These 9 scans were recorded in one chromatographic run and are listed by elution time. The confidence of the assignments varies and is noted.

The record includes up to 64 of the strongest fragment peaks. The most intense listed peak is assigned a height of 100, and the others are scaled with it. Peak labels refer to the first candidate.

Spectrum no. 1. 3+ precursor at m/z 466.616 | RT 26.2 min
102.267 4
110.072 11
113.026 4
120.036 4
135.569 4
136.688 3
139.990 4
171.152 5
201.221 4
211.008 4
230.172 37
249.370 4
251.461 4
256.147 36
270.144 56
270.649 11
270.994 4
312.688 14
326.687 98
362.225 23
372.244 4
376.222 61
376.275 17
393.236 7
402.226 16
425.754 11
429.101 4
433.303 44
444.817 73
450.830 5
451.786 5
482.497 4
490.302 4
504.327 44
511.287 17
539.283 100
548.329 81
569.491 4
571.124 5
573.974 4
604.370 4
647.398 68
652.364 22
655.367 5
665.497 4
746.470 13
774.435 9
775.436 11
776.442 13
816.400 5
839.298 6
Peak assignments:
y1 +K[TMT6plex]: 376.275
y2 +G: 433.303
y3 +N[Deamidated]: 548.329
y4 +V: 647.398
y5 +V: 746.470
b2 +[TMT6plex]-DG: 402.226
b3 +H: 539.283
b3++: 270.144
b4 +L: 652.364
b4++: 326.687
b5++ +V: 376.222
b6++ +V: 425.754
y7-NH3++: 490.302
a3: 511.287
H immonium: 110.072
tag ion: 230.172
Candidate: [TMT6plex]-DGHLVVN[Deamidated]GK[TMT6plex]
Certainty: 99%
Alternatives: none
PTMs: a TMT 6/10/11-plex tag on the N-terminus, deamidation on N7 and a TMT 6/10/11-plex tag on K9
Explained intensity: 65%
Residues whose order the peaks leave open: D1-G2

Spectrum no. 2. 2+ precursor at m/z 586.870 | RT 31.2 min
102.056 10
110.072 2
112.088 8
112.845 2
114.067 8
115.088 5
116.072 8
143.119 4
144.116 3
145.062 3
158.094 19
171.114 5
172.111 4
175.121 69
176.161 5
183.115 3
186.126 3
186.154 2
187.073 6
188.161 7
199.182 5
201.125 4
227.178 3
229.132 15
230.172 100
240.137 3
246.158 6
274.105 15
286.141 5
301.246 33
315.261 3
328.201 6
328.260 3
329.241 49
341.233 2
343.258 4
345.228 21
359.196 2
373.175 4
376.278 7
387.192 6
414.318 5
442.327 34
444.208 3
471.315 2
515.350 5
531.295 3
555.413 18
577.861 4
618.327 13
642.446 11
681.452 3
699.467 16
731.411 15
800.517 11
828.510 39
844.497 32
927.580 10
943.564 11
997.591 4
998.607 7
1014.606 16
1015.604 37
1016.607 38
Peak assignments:
y1 +R: 175.121
y2 +A: 246.158
y3 +V: 345.228
y5 +GE: 531.295
y6 +S: 618.327
y7 +L: 731.411
y8 +I: 844.497
b1 +[TMT6plex]-V: 329.241
b2 +I: 442.327
b3 +L: 555.413
b4 +S: 642.446
b5 +G: 699.467
b6 +E: 828.510
b7 +V: 927.580
y1-NH3: 158.094
y2-NH3: 229.132
y3-NH3: 328.201
b5-H2O: 681.452
a1: 301.246
a6: 800.517
precursor-H2O++: 577.861
internal VA-CO: 143.119
internal SG: 145.062
internal VA: 171.114
internal LS-H2O: 183.115
internal GE: 187.073
internal IL-CO: 199.182
internal LS: 201.125
internal IL: 227.178
internal SGE: 274.105
internal GEV: 286.141
internal SGEV: 373.175
internal LSGE: 387.192
E immonium: 102.056
R-NH3 immonium: 112.088
tag ion: 230.172
Candidate: [TMT6plex]-VILSGEVAR
Certainty: 99%
Alternatives: none
PTMs: a TMT 6/10/11-plex tag on the N-terminus
Explained intensity: 75%
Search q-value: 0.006
Residues whose order the peaks leave open: none

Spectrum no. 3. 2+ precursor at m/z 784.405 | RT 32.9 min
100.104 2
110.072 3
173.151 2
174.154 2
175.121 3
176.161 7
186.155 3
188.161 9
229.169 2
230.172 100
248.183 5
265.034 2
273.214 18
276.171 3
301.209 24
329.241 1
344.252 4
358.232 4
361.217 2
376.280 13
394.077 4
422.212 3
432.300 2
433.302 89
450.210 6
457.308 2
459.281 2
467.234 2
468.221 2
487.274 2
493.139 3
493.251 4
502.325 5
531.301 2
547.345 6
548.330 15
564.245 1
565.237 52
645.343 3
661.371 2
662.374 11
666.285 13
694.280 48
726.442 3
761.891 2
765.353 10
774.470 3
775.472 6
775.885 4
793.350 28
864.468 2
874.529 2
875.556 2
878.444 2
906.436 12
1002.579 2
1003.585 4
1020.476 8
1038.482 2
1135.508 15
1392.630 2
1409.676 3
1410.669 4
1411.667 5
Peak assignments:
y1 +K[+229.1629]: 376.280
y2 +G: 433.302
y3 +N[+0.9840]: 548.330
y4 +N: 662.374
y6 +VL: 874.529
b1 +[+229.1629]-A: 301.209
b2 +C[+45.9877]: 450.210
b3 +D: 565.237
b4 +E: 694.280
b5 +V: 793.350
b6 +L: 906.436
b7 +N: 1020.476
b8 +N[+0.9840]: 1135.508
y3-NH3: 531.301
y4-NH3: 645.343
a1: 273.214
a2: 422.212
a4: 666.285
a5: 765.353
a6: 878.444
precursor-NH3++: 775.885
internal C[+45.9877]D: 265.034
internal C[+45.9877]DE: 394.077
tag ion: 230.172
Candidate: [+229.1629]-AC[+45.9877]DEVLNN[+0.9840]GK[+229.1629]
Certainty: 90%
Alternatives: none

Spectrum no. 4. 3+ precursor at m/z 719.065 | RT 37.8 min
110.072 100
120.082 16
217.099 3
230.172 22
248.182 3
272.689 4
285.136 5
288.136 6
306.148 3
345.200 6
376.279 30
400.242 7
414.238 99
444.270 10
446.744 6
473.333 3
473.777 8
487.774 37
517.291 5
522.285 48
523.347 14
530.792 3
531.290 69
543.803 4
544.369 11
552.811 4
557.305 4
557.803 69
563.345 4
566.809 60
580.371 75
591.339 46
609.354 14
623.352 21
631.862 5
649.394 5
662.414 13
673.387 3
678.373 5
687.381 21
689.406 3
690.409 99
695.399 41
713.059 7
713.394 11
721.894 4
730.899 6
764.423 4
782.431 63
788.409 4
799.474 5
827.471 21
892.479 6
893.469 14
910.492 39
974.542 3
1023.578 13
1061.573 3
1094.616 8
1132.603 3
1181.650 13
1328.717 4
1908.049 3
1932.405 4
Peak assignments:
y1 +K[TMT6plex]: 376.279
y2 +F: 523.347
y3 +G: 580.371
y4 +N[Deamidated]: 695.399
y5 +S: 782.431
y6 +Q: 910.492
y7 +I: 1023.578
y8 +A: 1094.616
y9 +S: 1181.650
y10 +F: 1328.717
b1 +[TMT6plex]-D: 345.200
b2 +V: 444.270
b3 +F: 591.339
b4 +V: 690.409
b5 +H: 827.471
b5++: 414.238
b6 +F: 974.542
b6++: 487.774
b7 +S: 1061.573
b7++: 531.290
b8 +A: 1132.603
b8++: 566.809
b9++ +I: 623.352
b10++ +Q: 687.381
b11++ +S: 730.899
b12++ +N[Deamidated]: 788.409
y4-NH3: 678.373
y5-H2O: 764.423
y6-H2O: 892.479
y6-NH3: 893.469
y6-H2O++: 446.744
b7-H2O++: 522.285
b8-H2O++: 557.803
b11-H2O++: 721.894
a3: 563.345
a4: 662.414
a5: 799.474
precursor-H2O+++: 713.059
precursor-NH3+++: 713.394
internal HF: 285.136
internal FSA-H2O: 288.136
internal FSA: 306.148
H immonium: 110.072
F immonium: 120.082
tag ion: 230.172
Candidate: [TMT6plex]-DVFVHFSAIQSN[Deamidated]GFK[TMT6plex]
Certainty: 99%
Alternatives: none
PTMs: a TMT 6/10/11-plex tag on the N-terminus, deamidation on N12 and a TMT 6/10/11-plex tag on K15
Explained intensity: 92%
Residues whose order the peaks leave open: none

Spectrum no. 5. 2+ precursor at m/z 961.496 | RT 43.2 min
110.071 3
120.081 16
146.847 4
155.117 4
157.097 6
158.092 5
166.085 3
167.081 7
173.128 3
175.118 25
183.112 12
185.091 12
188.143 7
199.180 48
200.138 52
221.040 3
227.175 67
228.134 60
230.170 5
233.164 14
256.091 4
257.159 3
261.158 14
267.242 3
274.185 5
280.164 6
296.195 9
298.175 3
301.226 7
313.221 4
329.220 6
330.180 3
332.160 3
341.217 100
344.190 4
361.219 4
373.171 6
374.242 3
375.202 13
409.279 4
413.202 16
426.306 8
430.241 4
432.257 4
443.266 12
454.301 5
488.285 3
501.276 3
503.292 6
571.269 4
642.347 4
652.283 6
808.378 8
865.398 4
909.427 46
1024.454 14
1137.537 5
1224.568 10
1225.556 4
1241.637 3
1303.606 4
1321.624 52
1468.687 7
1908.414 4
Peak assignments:
y1 +R: 175.118
y2 +V: 274.185
y3 +S: 361.219
y4 +A: 432.257
y5 +A: 503.292
y6 +C[+45.9877]: 652.283
y8 +GV: 808.378
y9 +T: 909.427
y10 +D: 1024.454
y11 +I: 1137.537
y12 +S: 1224.568
y13 +P: 1321.624
y14 +F: 1468.687
b2 +IL: 227.175
b3 +N: 341.217
b4 +I: 454.301
y1-NH3: 158.092
y2-NH3: 257.159
y3-NH3: 344.190
y13-H2O: 1303.606
a2: 199.180
a3: 313.221
a4: 426.306
internal GV: 157.097
internal PS-H2O: 167.081
internal PS: 185.091
internal LN-CO: 200.138
internal C[+45.9877]A: 221.040
internal LN: 228.134
internal IF-CO: 233.164
internal IF: 261.158
internal PSI-H2O: 280.164
internal PSI: 298.175
internal FPS: 332.160
internal DTGV: 373.171
internal NIF: 375.202
internal PSID: 413.202
internal LNIF: 488.285
internal PSIDTG: 571.269
F immonium: 120.081
Candidate: ILNIFPSIDTGVC[+45.9877]AASVR
Certainty: 90%
Alternatives: none

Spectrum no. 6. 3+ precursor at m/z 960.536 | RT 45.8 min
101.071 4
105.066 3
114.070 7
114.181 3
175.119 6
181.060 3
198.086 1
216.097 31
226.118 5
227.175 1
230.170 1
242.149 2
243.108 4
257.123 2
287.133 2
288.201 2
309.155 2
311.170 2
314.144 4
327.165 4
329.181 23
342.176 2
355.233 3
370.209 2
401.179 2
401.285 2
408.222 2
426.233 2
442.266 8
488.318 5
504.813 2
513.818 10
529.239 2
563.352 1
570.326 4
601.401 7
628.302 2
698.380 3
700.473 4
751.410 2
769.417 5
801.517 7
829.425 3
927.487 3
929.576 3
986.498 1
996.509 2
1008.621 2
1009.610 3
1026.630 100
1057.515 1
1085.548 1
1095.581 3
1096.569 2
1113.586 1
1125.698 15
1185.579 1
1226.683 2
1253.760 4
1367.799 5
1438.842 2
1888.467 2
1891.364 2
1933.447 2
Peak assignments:
y1 +R: 175.119
y2 +L: 288.201
y3 +L: 401.285
y4 +S: 488.318
y5 +L: 601.401
y6 +V: 700.473
y7 +T: 801.517
y8 +Q: 929.576
y9 +P: 1026.630
y9++: 513.818
y10 +V: 1125.698
y10++: 563.352
y11 +Q: 1253.760
y12 +N: 1367.799
y13 +A: 1438.842
b2 +SQ: 216.097
b3 +I: 329.181
b4 +L: 442.266
b5 +Q: 570.326
b6 +Q: 698.380
b7 +A: 769.417
b9 +GT: 927.487
b11 +SV: 1113.586
y9-H2O: 1008.621
y9-NH3: 1009.610
y9-H2O++: 504.813
b2-H2O: 198.086
b3-H2O: 311.170
b7-H2O: 751.410
b10-H2O: 996.509
b11-H2O: 1095.581
b11-NH3: 1096.569
internal PQ: 226.118
internal IL: 227.175
internal QI: 242.149
internal NQ: 243.108
internal QQ: 257.123
internal SQA: 287.133
internal PQT-H2O: 309.155
internal QAN: 314.144
internal PQT: 327.165
internal NQV: 342.176
internal QIL: 355.233
internal LQQ: 370.209
internal SQAN: 401.179
internal VPQT: 426.233
Q immonium: 101.071
Candidate: SQILQQAGTSVLSQANQVPQTVLSLLR
Certainty: 90%
Alternatives: none
PTMs: none
Explained intensity: 89%
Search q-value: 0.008
Residues whose order the peaks leave open: S1-Q2, G8-T9, S10-V11, L12-Q14

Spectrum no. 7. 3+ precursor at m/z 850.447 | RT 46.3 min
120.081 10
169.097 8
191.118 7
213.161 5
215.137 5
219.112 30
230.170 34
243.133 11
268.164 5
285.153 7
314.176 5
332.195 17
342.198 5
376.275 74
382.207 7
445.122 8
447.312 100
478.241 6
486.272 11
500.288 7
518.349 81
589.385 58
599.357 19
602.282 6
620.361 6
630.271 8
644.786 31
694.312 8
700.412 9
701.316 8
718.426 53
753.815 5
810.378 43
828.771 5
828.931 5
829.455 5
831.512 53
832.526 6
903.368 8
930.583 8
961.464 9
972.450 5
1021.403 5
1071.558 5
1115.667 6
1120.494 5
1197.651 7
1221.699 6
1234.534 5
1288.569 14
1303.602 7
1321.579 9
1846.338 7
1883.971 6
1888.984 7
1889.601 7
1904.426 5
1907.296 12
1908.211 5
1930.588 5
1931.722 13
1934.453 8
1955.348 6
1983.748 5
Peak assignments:
y1 +K[+229.1629]: 376.275
y2 +A: 447.312
y3 +A: 518.349
y4 +A: 589.385
y5 +E: 718.426
y6 +L: 831.512
y7 +V: 930.583
y9 +NA: 1115.667
b2 +FA: 219.112
b3 +L: 332.195
b5 +PA: 500.288
b6 +V: 599.357
b9 +NC[+45.9877]V: 961.464
b13: 1321.579
y5-H2O: 700.412
a2: 191.118
internal PA: 169.097
internal VL: 213.161
internal LE-CO: 215.137
internal LE: 243.133
internal PAV: 268.164
internal AVN: 285.153
internal PAVN: 382.207
internal PAVNC[+45.9877]V: 630.271
F immonium: 120.081
tag ion: 230.170
Candidate: FALPAVNC[+45.9877]VGTDSINAVLEAAAK[+229.1629]
Certainty: 90%
Alternatives: none

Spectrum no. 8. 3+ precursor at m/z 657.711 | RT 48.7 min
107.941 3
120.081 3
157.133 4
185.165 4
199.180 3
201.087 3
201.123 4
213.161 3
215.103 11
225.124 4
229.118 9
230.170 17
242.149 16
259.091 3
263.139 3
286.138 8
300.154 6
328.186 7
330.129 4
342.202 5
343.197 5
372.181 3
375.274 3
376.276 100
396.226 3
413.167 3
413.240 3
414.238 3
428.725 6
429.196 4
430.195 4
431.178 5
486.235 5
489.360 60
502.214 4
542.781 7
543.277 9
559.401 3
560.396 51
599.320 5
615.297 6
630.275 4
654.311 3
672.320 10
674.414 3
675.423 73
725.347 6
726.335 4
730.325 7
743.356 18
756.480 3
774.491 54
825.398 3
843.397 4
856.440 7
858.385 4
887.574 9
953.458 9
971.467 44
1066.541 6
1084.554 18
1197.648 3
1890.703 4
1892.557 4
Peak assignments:
y1 +K[TMT6plex]: 376.276
y2 +I: 489.360
y5 +IDG: 774.491
y6 +I: 887.574
y5-H2O: 756.480
b9-H2O: 1066.541
internal VT: 201.123
internal ID: 229.118
internal VY: 263.139
internal IDG: 286.138
internal IID: 342.202
tag ion: 230.170
Candidate: M[Oxidation]VTVYPTYIIIDGIK[TMT6plex]
Certainty: 65%
Alternatives: MVTVYP[Oxidation]TYIIIDGIK[TMT6plex] (5%)

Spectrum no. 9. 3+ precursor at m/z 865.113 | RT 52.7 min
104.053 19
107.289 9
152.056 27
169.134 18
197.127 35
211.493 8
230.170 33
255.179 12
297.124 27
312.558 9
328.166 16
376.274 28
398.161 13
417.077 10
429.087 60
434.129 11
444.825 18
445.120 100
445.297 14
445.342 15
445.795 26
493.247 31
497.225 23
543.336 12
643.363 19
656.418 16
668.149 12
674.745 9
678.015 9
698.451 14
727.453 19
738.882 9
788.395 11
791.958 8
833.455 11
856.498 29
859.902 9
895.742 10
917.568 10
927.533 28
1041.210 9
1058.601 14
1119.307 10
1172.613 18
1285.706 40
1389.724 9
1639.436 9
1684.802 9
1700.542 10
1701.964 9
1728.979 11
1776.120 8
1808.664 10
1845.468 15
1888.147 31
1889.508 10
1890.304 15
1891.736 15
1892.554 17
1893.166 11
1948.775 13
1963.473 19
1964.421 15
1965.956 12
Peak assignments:
y2 +MF: 297.124
y4 +PV: 493.247
b3 +[TMT6plex]-EAL: 543.336
b4 +L: 656.418
b5 +A: 727.453
b6 +E: 856.498
b7 +A: 927.533
b9 +MN: 1172.613
b10 +I: 1285.706
internal PVM: 328.166
M immonium: 104.053
tag ion: 230.170
Candidate: [TMT6plex]-EALLAEAMNIGM[Oxidation]NDLGVIPVMF
Certainty: 90%
Alternatives: none
PTMs: a TMT 6/10/11-plex tag on the N-terminus and oxidation on M12
Explained intensity: 25%
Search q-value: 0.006
Residues whose order the peaks leave open: E1-L3, M8-N9, G11-I18, P19-V20, M21-F22

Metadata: A single TMT-labelled proteomics run of an Erwinia sample, apparently testing acquisition settings (Top10 HCD, isolation width 2, stepped collision energy 45, 60 min gradient). TMT-labelled peptides; LC-MS/MS with Top10 HCD, isolation window 2, stepped collision energy 45, 60 min gradient. The protease here was trypsin. Method used for fragmentation: HCD.